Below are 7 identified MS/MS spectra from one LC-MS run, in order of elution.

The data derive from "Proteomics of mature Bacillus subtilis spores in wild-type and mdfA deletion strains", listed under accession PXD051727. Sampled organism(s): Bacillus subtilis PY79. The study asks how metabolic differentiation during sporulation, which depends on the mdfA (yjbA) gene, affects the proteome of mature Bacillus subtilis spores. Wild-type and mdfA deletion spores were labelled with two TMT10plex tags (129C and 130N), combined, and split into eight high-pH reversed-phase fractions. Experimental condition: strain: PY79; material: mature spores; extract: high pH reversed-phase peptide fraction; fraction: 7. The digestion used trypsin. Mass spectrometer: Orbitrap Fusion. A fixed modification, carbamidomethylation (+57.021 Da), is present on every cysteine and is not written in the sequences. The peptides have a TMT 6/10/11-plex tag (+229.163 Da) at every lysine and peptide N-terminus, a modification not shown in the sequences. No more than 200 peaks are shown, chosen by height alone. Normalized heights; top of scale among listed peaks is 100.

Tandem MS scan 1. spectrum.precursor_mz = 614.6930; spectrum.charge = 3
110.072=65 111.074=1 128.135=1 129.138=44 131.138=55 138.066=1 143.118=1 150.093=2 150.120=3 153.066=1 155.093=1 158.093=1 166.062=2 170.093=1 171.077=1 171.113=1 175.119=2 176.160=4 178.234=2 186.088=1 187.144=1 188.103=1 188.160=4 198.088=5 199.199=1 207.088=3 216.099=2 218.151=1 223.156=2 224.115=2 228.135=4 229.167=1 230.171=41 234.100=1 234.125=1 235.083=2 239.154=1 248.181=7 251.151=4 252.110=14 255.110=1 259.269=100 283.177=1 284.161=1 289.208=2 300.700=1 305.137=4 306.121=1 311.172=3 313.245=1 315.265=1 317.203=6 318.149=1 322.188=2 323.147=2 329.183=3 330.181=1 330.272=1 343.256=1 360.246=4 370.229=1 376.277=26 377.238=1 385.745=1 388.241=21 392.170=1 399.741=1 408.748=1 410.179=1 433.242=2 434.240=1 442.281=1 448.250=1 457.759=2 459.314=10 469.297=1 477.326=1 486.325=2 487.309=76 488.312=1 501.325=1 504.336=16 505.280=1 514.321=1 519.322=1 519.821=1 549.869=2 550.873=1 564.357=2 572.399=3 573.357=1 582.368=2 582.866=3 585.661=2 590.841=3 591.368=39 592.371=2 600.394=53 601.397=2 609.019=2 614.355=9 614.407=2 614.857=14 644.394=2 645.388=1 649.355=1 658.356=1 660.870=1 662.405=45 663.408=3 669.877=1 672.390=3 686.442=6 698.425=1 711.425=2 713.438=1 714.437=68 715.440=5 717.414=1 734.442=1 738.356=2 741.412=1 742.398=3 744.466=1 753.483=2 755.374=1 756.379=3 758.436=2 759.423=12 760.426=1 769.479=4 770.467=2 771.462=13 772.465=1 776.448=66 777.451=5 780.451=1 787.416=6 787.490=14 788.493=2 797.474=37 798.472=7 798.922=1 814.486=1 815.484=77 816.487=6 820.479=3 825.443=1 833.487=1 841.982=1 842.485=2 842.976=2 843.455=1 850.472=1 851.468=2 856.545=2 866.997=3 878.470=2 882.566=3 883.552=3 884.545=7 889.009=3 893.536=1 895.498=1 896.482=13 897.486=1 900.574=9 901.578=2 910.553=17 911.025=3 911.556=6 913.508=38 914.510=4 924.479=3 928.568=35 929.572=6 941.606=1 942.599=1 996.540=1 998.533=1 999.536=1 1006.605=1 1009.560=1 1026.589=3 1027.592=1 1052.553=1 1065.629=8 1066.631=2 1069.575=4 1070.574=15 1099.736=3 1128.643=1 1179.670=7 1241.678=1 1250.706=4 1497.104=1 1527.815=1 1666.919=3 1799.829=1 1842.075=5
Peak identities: y1 (376.28) | y2 (504.34) | y3 (591.37) | y4 (662.41) | y5 (776.45) | y6 (913.51) | y7 (1026.59) | y9 (1241.68) | b1 (317.20) | b2 (388.24) | b3 (487.31) | b4 (600.39) | b5 (714.44) | b6 (815.48) | b7 (928.57) | b8 (1065.63) | b9 (1179.67) | b10 (1250.71) | y2-H2O (486.33) | y3-H2O (573.36) | y4-H2O (644.39) | y5-H2O (758.44) | y5-NH3 (759.42) | y6-H2O (895.50) | y6-NH3 (896.48) | y6-H2O 2+ (448.25) | y7-NH3 (1009.56) | b2-H2O (370.23) | b3-H2O (469.30) | b6-H2O (797.47) | b7-H2O (910.55) | a1 (289.21) | a2 (360.25) | a3 (459.31) | a4 (572.40) | a5 (686.44) | a6 (787.49) | a7 (900.57) | AV-CO internal (143.12) | NA-CO internal (158.09) | AV internal (171.11) | NA internal (186.09) | NT-CO internal (188.10) | NT-H2O internal (198.09) | NT internal (216.10) | LH-CO internal (223.16) | HN-CO internal (224.12) | IN internal (228.14) | LH internal (251.15) | HN internal (252.11) | INT-H2O internal (311.17) | HNA internal (323.15) | INT internal (329.18) | HNAS internal (410.18) | imm. H (110.07) | cleaved tag (230.17) | reporter ion (128.14) | reporter ion (129.14) | reporter ion (131.14) | imm. H iso1 (111.07) | b3 iso1 (488.31) | y3 iso1 (592.37) | b4 iso1 (601.40) | y4 iso1 (663.41) | b5 iso1 (715.44) | y5-NH3 iso1 (760.43) | y5 iso1 (777.45) | a6 iso1 (788.49) | b6-H2O iso1 (798.47) | b6 iso1 (816.49) | y6-NH3 iso1 (897.49) | a7 iso1 (901.58) | b7-H2O iso1 (911.56) | y6 iso1 (914.51) | b7 iso1 (929.57) | y7 iso1 (1027.59) | b8 iso1 (1066.63)
Leading candidate: SAVINTLHNASQK isolated at M+1 0.99
Intensity explained: 75%

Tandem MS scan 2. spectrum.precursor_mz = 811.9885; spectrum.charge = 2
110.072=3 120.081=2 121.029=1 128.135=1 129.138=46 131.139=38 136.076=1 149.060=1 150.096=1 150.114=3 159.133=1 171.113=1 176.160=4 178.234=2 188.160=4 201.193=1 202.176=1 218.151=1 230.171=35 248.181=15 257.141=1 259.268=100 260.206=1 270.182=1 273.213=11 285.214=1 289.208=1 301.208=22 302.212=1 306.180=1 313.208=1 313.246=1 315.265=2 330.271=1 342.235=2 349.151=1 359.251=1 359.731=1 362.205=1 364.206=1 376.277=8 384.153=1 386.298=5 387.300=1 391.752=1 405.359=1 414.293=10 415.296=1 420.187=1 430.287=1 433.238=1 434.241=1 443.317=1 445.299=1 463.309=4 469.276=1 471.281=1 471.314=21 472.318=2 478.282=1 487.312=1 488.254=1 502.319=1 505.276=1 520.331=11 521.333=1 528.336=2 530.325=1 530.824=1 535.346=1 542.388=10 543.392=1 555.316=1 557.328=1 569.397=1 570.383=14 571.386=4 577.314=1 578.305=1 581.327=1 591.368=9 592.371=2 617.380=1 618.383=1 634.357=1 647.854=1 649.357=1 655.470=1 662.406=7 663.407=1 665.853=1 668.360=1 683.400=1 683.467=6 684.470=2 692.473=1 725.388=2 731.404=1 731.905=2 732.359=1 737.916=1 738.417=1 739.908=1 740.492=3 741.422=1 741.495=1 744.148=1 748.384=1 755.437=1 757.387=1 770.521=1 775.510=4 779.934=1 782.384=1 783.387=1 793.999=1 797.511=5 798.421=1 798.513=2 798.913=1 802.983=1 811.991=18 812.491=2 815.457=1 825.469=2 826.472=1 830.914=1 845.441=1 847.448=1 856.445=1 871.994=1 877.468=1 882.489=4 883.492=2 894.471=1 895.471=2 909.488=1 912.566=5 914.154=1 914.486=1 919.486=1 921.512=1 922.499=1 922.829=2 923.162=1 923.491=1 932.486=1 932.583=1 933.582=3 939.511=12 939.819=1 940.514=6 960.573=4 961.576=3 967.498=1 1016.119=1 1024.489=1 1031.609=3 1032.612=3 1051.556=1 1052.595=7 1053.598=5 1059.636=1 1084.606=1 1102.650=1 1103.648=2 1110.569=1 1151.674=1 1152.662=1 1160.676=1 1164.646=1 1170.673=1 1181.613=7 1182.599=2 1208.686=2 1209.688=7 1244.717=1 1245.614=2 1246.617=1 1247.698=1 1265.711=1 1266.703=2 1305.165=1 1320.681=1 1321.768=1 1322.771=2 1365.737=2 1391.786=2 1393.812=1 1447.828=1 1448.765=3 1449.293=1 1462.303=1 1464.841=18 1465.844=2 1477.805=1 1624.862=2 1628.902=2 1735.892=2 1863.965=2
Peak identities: y1 (376.28) | y2 (463.31) | y3 (520.33) | y4 (591.37) | y5 (662.41) | y6 (825.47) | y7 (882.49) | y8 (939.51) | y9 (1052.60) | y10 (1151.67) | y11 (1208.69) | y12 (1321.77) | b1 (301.21) | b2 (414.29) | b3 (471.31) | b4 (570.38) | b5 (683.47) | b6 (740.49) | b7 (797.51) | b8 (960.57) | b9 (1031.61) | b10 (1102.65) | y1-NH3 (359.25) | y2-H2O (445.30) | y3-H2O (502.32) | y7-NH3 2+ (433.24) | a1 (273.21) | a2 (386.30) | a3 (443.32) | a4 (542.39) | a5 (655.47) | a8 (932.58) | precursor-NH3 2+ (802.98) | IGV internal (270.18) | GGYA internal (349.15) | imm. Y (136.08) | cleaved tag (230.17) | reporter ion (128.14) | reporter ion (129.14) | reporter ion (131.14) | b1 iso1 (302.21) | a2 iso1 (387.30) | b2 iso1 (415.30) | b3 iso1 (472.32) | y3 iso1 (521.33) | a4 iso1 (543.39) | b4 iso1 (571.39) | y4 iso1 (592.37) | y5 iso1 (663.41) | b5 iso1 (684.47) | b6 iso1 (741.50) | b7 iso1 (798.51) | y6 iso1 (826.47) | y7 iso1 (883.49) | a8 iso1 (933.58) | y8 iso1 (940.51) | b8 iso1 (961.58) | b9 iso1 (1032.61) | y9 iso1 (1053.60) | b10 iso1 (1103.65) | y11 iso1 (1209.69) | y12 iso1 (1322.77)
Leading candidate: AIGVLGGYAAGSK isolated at M+1 0.99
Intensity explained: 55%

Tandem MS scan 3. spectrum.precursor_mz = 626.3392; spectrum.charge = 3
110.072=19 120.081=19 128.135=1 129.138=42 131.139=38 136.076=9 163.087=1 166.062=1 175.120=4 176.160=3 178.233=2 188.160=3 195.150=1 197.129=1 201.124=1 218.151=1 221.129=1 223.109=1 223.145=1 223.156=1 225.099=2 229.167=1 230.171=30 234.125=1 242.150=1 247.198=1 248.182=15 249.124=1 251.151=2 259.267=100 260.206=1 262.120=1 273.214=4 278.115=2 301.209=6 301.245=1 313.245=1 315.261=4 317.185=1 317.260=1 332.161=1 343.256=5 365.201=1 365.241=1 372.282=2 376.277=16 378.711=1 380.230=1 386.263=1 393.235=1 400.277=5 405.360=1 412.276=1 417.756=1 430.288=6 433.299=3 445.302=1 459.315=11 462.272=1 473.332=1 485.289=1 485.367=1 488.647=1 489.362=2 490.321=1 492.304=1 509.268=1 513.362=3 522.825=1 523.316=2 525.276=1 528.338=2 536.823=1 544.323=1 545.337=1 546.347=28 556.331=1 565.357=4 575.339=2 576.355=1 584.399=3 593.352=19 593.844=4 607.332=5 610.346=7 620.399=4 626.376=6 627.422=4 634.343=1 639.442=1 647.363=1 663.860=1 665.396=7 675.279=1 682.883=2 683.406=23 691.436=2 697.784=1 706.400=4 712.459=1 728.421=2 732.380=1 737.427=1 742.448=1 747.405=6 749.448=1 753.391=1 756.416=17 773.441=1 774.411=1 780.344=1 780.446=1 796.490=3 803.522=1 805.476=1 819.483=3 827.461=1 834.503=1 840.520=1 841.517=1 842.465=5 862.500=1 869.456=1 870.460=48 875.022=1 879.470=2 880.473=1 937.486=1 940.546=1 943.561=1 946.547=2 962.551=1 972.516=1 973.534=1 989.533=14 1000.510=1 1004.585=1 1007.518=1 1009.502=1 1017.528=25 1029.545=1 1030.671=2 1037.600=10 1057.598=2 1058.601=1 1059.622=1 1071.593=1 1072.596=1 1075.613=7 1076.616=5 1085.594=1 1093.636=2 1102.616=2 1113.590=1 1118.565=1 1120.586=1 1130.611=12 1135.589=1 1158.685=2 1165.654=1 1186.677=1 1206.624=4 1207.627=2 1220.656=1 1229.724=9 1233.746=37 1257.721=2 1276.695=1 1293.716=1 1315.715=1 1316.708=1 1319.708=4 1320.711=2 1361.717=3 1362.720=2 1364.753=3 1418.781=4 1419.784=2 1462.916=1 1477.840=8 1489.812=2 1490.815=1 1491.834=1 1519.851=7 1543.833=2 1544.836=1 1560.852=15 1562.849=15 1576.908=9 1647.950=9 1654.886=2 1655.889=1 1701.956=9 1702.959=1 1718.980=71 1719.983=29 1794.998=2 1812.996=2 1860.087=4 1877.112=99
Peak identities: y1 (376.28) | y2 (523.32) | y3 (610.35) | y4 (747.41) | b1 (343.26) | b2 (430.29) | b3 (593.35) | b4 (756.42) | b5 (870.46) | b6 (1017.53) | b7 (1130.61) | b8 2+ (634.34) | y2-CH4SO (459.32) | y3-CH4SO (546.35) | y4-CH4SO (683.41) | y4-H2O 2+ (365.20) | y5-CH4SO (796.49) | y6-CH4SO (943.56) | y7-CH4SO (1057.60) | b2-H2O (412.28) | b3-H2O (575.34) | b6-NH3 (1000.51) | b7-NH3 (1113.59) | a1 (315.26) | a3 (565.36) | a4 (728.42) | a5 (842.47) | a6 (989.53) | a7 (1102.62) | imm. H (110.07) | imm. F (120.08) | imm. Y (136.08) | cleaved tag (230.17) | reporter ion (128.14) | reporter ion (129.14) | reporter ion (131.14) | y7-CH4SO iso1 (1058.60)
Leading candidate: ISYYNFLHSM(+15.99)K 0.99
Intensity explained: 39%; Specificity: one end was not made by the enzyme

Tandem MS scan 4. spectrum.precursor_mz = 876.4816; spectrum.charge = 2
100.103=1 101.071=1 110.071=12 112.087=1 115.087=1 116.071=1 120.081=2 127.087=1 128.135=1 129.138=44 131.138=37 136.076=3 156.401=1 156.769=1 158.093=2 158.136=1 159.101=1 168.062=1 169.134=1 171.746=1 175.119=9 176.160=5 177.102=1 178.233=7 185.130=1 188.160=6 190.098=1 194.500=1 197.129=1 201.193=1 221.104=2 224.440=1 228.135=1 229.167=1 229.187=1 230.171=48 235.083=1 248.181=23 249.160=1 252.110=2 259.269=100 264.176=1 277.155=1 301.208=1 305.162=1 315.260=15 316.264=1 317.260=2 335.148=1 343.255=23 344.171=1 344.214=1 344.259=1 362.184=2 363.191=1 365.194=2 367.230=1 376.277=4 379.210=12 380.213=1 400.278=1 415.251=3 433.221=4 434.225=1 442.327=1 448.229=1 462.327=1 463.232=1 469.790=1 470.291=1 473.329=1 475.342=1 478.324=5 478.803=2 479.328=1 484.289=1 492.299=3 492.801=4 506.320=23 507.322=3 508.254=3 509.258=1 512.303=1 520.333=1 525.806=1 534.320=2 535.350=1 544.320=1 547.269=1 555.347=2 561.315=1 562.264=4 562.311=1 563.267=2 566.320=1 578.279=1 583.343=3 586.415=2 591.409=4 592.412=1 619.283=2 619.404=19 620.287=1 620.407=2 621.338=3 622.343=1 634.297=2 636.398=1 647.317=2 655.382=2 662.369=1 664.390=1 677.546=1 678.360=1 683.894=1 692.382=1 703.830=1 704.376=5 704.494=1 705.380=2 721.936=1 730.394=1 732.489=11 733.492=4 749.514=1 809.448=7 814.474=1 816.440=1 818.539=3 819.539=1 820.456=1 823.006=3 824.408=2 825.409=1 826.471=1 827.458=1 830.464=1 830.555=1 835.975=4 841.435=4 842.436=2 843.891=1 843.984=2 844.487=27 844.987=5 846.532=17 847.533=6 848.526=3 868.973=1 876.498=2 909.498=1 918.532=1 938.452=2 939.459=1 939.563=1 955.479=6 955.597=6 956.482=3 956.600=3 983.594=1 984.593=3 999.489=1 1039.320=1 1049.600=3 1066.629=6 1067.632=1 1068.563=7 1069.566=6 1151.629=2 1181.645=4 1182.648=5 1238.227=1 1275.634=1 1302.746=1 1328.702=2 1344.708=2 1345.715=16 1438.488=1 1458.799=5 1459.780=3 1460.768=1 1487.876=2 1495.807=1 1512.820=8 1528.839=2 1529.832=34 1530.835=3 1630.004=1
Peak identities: y1 (175.12) | y3 (379.21) | y4 (508.25) | y5 (621.34) | b1 (343.26) | b2 (506.32) | b3 (619.40) | b4 (732.49) | b5 (846.53) | b6 (983.59) | b6 2+ (492.30) | y1-NH3 (158.09) | y2-NH3 (305.16) | y3-NH3 (362.18) | y6-CH4SO (704.38) | y7-CH4SO (841.44) | y8-CH4SO (955.48) | y9-CH4SO (1068.56) | y10-CH4SO (1181.65) | y11-CH4SO (1344.71) | b7-CH4SO (1066.63) | a1 (315.26) | a2 (478.32) | a3 (591.41) | a4 (704.49) | a5 (818.54) | a6 (955.60) | precursor-CH4SO 2+ (843.98) | LNH internal (365.19) | imm. H (110.07) | imm. R-NH3 (112.09) | imm. F (120.08) | imm. Y (136.08) | cleaved tag (230.17) | reporter ion (128.14) | reporter ion (129.14) | reporter ion (131.14) | a1 iso1 (316.26) | b1 iso1 (344.26) | y3-NH3 iso1 (363.19) | y3 iso1 (380.21) | a2 iso1 (479.33) | b6 2+ iso1 (492.80) | b2 iso1 (507.32) | y4 iso1 (509.26) | a3 iso1 (592.41) | b3 iso1 (620.41) | y5 iso1 (622.34) | y6-CH4SO iso1 (705.38) | b4 iso1 (733.49) | a5 iso1 (819.54) | y7-CH4SO iso1 (842.44) | precursor-CH4SO 2+ iso1 (844.49) | precursor-CH4SO 2+ iso2 (844.99) | b5 iso1 (847.53) | y8-CH4SO iso1 (956.48) | a6 iso1 (956.60) | b6 iso1 (984.59) | b7-CH4SO iso1 (1067.63) | y9-CH4SO iso1 (1069.57) | y10-CH4SO iso1 (1182.65) | y11-CH4SO iso1 (1345.72)
Leading candidate: LYILNHM(+15.99)LEGFR isolated at M+1 0.99
Intensity explained: 57%

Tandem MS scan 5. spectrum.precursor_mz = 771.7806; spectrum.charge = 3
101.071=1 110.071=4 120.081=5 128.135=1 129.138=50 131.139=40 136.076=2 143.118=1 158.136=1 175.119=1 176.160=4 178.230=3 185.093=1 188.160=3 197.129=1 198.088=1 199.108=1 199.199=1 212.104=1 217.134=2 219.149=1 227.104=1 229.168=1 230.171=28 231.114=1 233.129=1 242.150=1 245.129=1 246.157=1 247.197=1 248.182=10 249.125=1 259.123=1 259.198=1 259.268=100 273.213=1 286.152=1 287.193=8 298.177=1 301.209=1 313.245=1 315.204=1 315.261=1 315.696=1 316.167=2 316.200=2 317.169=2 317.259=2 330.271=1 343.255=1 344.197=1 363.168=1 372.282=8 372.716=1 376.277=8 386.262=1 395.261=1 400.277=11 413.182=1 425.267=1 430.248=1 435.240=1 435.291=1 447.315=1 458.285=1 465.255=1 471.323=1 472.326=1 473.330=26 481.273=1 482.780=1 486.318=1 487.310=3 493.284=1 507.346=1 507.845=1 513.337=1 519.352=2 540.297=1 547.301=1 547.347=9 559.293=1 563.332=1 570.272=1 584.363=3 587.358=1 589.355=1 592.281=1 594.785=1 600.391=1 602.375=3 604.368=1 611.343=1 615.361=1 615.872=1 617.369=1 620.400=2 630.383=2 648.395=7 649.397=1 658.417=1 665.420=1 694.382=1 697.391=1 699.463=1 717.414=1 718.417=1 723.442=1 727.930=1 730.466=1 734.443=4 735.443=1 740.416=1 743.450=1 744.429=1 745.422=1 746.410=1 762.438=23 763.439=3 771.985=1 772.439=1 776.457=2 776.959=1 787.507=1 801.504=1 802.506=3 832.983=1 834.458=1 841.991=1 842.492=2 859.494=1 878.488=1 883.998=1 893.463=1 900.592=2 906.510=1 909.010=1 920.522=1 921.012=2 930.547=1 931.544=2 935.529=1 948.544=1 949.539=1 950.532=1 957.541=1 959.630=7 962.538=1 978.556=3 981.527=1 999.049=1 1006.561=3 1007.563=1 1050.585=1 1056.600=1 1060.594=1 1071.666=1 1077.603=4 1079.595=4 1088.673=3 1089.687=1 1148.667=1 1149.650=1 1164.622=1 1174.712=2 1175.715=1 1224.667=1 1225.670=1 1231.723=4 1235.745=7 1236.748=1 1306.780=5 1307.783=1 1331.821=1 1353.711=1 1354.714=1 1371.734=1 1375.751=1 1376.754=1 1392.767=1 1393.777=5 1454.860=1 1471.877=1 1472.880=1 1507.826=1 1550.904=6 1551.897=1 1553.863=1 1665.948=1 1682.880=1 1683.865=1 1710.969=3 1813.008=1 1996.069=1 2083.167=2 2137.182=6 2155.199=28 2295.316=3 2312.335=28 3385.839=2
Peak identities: y1 (376.28) | y2 (473.33) | y3 (602.38) | y4 (959.63) | y5 (1088.67) | y6 (1235.75) | y7 (1306.78) | y9 (1550.90) | y10 2+ (832.98) | b1 (287.19) | b2 (400.28) | b3 (547.35) | b4 (648.40) | b5 (762.44) | b6 (859.49) | b7 (1006.56) | b8 (1077.60) | b9 (1224.67) | b10 (1353.71) | b11 (1710.97) | y3-H2O (584.36) | b4-H2O (630.38) | b5-H2O (744.43) | a1 (259.20) | a2 (372.28) | a3 (519.35) | a4 (620.40) | a5 (734.44) | precursor (2312.34) | PFA internal (316.17) | FTN internal (363.17) | PFAFE internal (592.28) | PFAFEK internal (949.54) | imm. F (120.08) | cleaved tag (230.17) | reporter ion (128.14) | reporter ion (129.14) | reporter ion (131.14) | b4 iso1 (649.40) | a5 iso1 (735.44) | b5 iso1 (763.44) | b7 iso1 (1007.56) | b9 iso1 (1225.67) | y6 iso1 (1236.75) | y7 iso1 (1307.78) | b10 iso1 (1354.71) | y9 iso1 (1551.90)
Leading candidate: GIFTNPFAFEKEPK isolated at M+1 0.99
Intensity explained: 53%

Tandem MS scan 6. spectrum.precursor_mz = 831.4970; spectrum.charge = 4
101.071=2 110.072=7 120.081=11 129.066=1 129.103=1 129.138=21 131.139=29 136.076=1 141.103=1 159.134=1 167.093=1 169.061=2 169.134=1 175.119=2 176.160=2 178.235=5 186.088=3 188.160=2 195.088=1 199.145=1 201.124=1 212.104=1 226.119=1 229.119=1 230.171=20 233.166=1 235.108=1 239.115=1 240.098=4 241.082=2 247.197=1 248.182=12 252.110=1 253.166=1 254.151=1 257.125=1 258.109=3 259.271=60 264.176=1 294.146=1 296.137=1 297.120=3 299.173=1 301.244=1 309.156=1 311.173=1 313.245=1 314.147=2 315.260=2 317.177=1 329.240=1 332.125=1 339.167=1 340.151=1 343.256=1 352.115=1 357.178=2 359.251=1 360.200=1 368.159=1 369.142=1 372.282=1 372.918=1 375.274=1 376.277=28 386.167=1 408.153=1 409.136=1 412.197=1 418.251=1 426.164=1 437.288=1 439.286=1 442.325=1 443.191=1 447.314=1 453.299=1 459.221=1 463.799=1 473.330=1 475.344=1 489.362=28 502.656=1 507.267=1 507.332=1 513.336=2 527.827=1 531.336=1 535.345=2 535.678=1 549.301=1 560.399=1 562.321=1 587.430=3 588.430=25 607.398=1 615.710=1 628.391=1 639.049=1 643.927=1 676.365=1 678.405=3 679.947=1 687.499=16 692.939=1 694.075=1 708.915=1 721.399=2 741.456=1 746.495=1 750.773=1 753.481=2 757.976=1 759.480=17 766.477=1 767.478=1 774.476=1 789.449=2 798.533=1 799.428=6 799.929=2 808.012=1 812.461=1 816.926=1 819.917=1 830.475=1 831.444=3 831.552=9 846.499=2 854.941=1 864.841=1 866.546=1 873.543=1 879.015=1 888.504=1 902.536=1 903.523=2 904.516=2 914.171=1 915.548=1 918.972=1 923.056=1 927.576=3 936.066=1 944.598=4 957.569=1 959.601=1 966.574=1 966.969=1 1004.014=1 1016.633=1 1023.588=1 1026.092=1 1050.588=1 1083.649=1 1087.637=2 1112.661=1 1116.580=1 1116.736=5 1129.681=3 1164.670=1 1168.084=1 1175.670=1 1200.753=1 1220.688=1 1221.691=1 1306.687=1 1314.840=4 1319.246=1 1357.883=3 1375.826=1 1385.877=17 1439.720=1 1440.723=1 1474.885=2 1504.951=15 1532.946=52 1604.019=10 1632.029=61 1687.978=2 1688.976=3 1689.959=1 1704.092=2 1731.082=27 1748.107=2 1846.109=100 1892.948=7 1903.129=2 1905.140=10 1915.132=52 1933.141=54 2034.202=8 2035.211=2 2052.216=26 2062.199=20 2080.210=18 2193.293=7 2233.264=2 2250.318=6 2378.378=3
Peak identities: y1 (376.28) | y2 (489.36) | y3 (588.43) | y4 (687.50) | y6 (944.60) | y8 (1129.68) | b1 (587.43) | b3 (759.48) | b4 (1116.74) | b4 3+ (372.92) | b5 2+ (607.40) | b6 (1314.84) | b7 (1385.88) | b8 (1532.95) | b10 (1731.08) | b11 (1846.11) | b12 (1933.14) | b13 (2080.21) | b13 3+ (694.08) | b14 (2193.29) | b15 (2250.32) | b15 3+ (750.77) | b16 (2378.38) | y1-NH3 (359.25) | y5-H2O (798.53) | y6-NH3 (927.58) | y6-H2O 2+ (463.80) | y7-H2O 2+ (527.83) | y8-NH3 (1112.66) | b8-H2O 2+ (757.98) | b12-H2O (1915.13) | b13-H2O (2062.20) | a7 (1357.88) | a8 (1504.95) | a12 (1905.14) | a13 (2052.22) | GQ internal (186.09) | VV internal (199.15) | EV-CO internal (201.12) | EV internal (229.12) | SF internal (235.11) | QE-H2O internal (240.10) | QQ internal (257.13) | QE internal (258.11) | IGQ internal (299.17) | GQQ internal (314.15) | QEV-H2O internal (339.17) | QEV internal (357.18) | QQE-H2O internal (368.16) | QQE internal (386.17) | GQQE internal (443.19) | imm. Q (101.07) | imm. F (120.08) | cleaved tag (230.17) | reporter ion (129.14) | reporter ion (131.14)
Leading candidate: KGDKPTAFVVDSFIGQQEVVLK isolated at M+1 0.99
Intensity explained: 67%

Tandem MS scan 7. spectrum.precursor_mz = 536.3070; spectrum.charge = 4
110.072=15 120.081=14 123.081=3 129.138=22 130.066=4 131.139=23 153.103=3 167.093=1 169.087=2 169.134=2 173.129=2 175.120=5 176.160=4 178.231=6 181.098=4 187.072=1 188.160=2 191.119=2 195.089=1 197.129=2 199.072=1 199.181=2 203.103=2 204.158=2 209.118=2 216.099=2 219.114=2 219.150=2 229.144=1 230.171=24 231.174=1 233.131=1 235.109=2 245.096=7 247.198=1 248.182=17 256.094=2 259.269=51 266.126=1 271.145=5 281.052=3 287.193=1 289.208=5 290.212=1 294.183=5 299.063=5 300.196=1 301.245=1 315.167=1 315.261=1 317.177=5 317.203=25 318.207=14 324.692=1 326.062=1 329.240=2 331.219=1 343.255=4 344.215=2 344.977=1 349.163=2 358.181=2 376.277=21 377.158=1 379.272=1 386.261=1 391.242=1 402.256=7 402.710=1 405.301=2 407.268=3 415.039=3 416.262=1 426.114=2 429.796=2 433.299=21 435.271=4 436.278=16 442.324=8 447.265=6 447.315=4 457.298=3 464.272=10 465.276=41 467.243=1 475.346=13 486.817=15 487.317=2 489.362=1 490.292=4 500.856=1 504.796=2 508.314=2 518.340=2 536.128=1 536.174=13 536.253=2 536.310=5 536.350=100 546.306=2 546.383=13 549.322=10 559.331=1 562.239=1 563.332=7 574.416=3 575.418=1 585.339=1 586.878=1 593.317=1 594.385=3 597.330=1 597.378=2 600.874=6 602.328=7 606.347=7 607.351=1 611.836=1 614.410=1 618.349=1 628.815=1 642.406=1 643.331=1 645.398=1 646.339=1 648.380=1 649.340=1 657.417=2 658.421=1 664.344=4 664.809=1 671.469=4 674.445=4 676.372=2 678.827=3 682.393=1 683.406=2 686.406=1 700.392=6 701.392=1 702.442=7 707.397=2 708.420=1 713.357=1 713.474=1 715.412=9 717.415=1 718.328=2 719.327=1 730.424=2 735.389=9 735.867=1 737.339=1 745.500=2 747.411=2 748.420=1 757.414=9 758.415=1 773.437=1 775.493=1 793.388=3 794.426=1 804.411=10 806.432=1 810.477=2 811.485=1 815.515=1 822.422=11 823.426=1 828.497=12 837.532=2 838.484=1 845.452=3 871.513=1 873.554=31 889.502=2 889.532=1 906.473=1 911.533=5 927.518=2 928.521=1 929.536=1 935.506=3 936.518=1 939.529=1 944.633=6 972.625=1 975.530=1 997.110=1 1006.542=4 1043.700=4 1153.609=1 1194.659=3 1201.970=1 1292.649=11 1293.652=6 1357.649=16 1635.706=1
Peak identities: y1 (376.28) | y2 (433.30) | y3 (546.38) | y4 (674.45) | y5 (775.49) | y6 (889.53) | b1 (331.22) | b2 (402.26) | b3 (549.32) | b4 (606.35) | b5 (735.39) | b6 (822.42) | b7 (935.51) | b8 (1006.54) | b9 (1153.61) | y4-NH3 (657.42) | y8-H2O 2+ (559.33) | b6-H2O (804.41) | a5 (707.40) | a6 (794.43) | imm. F (120.08) | cleaved tag (230.17) | reporter ion (129.14) | reporter ion (131.14) | cleaved tag iso1 (231.17) | b4 iso1 (607.35) | y4-NH3 iso1 (658.42) | b6 iso1 (823.43) | b7 iso1 (936.52)
Leading candidate: TAFGESLAFVNTQLGK isolated at M+1 0.98
Intensity explained: 22%